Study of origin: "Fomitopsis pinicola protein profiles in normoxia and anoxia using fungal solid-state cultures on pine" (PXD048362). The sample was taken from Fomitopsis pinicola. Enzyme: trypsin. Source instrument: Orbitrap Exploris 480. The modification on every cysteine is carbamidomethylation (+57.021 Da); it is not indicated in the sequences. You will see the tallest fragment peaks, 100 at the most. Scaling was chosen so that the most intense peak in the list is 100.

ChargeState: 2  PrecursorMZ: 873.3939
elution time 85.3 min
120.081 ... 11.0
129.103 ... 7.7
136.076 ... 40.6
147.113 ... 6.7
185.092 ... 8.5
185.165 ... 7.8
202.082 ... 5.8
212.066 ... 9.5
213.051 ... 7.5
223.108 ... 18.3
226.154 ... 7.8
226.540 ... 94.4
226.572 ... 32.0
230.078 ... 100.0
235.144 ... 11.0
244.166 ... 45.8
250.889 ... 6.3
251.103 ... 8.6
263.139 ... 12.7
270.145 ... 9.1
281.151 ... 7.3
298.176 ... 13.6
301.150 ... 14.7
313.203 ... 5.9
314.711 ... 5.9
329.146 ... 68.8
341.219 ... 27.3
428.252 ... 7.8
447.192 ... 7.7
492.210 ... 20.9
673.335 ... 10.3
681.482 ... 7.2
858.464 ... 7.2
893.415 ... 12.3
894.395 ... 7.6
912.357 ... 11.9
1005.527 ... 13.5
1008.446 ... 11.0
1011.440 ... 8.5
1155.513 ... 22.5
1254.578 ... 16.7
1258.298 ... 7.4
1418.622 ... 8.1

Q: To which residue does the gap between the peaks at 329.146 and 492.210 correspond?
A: The two peaks differ by 163.064; this matches tyrosine (Y), residue mass 163.063.

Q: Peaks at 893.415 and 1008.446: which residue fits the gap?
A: For a gap of 115.031, the match is aspartate (D), with residue mass 115.027.

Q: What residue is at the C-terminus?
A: K, lysine.

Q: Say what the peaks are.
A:
  147.11 y1 +K
  244.17 y2 +P
  673.34 y6
  893.42 y8 +GY
  1008.45 y9 +D
  1155.51 y10 +F
  1254.58 y11 +V
  230.08 b2 +DN
  329.15 b3 +V
  492.21 b4 +Y
  129.10 y1-H2O
  226.15 y2-H2O
  212.07 b2-H2O
  213.05 b2-NH3
  202.08 a2
  301.15 a3
  235.14 internal-VY-CO
  263.14 internal-VY
  120.08 imm F
  136.08 imm Y

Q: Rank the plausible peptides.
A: DNVYVFDGYAGWDPK [99%]

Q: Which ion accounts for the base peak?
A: That peak, m/z 230.078, is b2: the first 2 residues (DN), charge 1+.

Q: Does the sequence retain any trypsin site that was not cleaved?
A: Zero missed sites.

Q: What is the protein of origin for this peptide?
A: Phosphoenolpyruvate carboxykinase (ATP) (DAEQUDRAFT_739551, A0A165NP24, Daedalea quercina), residues 131 to 145 (shared; other genes: 1).